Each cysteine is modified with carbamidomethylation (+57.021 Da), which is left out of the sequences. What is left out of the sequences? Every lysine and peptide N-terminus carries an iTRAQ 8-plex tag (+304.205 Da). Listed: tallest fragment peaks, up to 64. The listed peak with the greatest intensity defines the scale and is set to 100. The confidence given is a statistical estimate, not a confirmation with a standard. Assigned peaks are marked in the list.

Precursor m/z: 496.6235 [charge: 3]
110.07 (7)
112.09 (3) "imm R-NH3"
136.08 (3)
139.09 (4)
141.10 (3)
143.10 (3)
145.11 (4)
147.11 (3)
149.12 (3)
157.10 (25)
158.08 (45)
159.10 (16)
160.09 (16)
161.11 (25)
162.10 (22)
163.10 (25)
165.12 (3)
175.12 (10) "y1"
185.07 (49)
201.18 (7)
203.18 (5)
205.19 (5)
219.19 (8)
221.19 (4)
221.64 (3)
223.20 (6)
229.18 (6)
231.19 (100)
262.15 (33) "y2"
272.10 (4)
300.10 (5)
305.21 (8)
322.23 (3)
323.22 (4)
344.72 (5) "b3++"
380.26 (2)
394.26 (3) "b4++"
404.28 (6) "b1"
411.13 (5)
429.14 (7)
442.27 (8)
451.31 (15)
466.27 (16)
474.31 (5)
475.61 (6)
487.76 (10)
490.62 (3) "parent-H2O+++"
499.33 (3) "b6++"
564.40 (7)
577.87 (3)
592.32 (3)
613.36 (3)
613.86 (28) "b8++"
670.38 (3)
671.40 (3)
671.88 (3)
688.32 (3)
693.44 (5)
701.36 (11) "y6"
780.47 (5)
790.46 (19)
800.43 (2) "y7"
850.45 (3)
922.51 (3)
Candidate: VQRVPINDSR 0.99
Mods: only the fixed ones
Bond coverage: 6 of 9
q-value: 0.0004
From protein: Prokaryotic-type class I peptide chain release factors domain-containing protein (PTTT1_LOCUS37485, A0A8J9SCK3)
Protein's organism: Phaeodactylum tricornutum
Precursor neutral mass: 1486.849 Da

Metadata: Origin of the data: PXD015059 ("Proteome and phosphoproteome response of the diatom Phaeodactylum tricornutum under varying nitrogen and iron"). The sample was obtained from Phaeodactylum tricornutum. The sample: material: cells. Protease for the digest: trypsin. MS used: LTQ Orbitrap Velos.